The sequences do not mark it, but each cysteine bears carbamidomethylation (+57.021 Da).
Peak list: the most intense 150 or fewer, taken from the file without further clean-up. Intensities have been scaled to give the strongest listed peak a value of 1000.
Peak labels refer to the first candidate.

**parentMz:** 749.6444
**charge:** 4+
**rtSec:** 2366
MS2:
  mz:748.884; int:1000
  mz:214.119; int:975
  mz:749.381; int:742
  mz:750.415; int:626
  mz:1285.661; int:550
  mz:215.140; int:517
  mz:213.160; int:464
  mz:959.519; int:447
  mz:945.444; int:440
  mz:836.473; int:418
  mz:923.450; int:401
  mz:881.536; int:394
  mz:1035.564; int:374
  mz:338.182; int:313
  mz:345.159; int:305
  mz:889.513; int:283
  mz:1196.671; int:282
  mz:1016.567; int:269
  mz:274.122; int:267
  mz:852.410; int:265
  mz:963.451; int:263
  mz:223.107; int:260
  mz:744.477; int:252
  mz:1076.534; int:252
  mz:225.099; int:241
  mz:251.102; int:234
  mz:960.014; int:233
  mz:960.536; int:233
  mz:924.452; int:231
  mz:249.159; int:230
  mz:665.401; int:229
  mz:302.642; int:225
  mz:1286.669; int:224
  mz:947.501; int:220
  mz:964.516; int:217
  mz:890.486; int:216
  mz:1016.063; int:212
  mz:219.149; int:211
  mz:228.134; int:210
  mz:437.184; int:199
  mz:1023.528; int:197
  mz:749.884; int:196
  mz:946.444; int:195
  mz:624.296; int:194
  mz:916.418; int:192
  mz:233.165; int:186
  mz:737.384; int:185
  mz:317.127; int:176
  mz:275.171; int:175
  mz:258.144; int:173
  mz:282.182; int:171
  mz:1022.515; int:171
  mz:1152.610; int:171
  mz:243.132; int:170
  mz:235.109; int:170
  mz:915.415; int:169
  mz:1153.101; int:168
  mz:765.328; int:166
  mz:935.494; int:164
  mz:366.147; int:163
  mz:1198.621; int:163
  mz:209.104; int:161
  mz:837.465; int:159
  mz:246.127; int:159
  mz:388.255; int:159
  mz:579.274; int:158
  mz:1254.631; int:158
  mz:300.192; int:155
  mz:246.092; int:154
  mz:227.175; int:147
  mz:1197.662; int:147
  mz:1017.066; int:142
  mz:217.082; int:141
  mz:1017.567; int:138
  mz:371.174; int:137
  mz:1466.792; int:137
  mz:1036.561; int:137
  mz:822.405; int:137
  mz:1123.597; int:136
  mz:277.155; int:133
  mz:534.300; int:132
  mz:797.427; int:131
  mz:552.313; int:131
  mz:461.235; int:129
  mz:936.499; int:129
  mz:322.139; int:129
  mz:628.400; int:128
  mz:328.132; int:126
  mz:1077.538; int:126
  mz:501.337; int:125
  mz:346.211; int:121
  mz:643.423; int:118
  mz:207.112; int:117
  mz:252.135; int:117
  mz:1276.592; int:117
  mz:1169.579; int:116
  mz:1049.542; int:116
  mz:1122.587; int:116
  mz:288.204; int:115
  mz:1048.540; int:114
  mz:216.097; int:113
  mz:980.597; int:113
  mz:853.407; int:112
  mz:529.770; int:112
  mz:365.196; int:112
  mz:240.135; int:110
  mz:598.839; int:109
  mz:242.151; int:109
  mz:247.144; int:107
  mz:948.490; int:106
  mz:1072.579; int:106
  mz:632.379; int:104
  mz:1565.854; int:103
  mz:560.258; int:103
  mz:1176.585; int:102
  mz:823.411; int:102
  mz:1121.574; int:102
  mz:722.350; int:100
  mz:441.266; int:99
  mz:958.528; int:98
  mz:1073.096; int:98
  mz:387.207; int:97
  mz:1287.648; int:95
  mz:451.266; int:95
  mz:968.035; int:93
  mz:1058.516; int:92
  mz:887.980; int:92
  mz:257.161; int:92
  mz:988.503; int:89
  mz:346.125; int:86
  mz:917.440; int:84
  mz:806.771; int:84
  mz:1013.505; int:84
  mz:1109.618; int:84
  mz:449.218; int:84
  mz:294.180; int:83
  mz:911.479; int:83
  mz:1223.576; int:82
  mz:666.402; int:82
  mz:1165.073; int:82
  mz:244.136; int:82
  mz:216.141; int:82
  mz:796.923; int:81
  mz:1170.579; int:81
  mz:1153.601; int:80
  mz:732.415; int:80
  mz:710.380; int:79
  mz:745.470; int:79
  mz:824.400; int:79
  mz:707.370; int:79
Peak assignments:
214.12	b2
240.14	int(IGS-H2O)
258.14	int(IGS)
317.13	int(NMA)
328.13	b3-NH3
338.18	int(VHT)
345.16	b3
366.15	int(MAY)
387.21	int(LCI)
437.18	int(YLC)
441.27	y7++
598.84	y10++
643.42	y5
744.48	y6
822.41	b15++
881.54	y7
959.52	y18++
960.01	y18++ isotope
980.60	y8
1016.06	y19++
1016.57	y19++ isotope
1017.07	y19++ 2nd isotope
1017.57	y19++ 3rd isotope
1072.58	y20++
1152.61	y21++
1196.67	y10
1466.79	y13
1565.85	y14
Putative peptide: VNMAYLCIIGSHAVNGVSEVHTNILKR
Estimated confidence: near certain
Not ruled out: none
Calculated monoisotopic mass: 2994.5532 Da; Explained intensity: 22%; Organism: Echinococcus multilocularis; Order taken from the database: V1-N2, A4-L6, G10-A13, G16-V17, S18-E19, N23-R27

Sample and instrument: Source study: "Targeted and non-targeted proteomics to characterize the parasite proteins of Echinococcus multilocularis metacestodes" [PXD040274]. Species: Echinococcus multilocularis. The sample: material: metacestode vesicle tissue; method: nanoLC C18, Q Exactive, data-dependent label-free. Proteins were digested with trypsin. Ion dissociation was performed by HCD.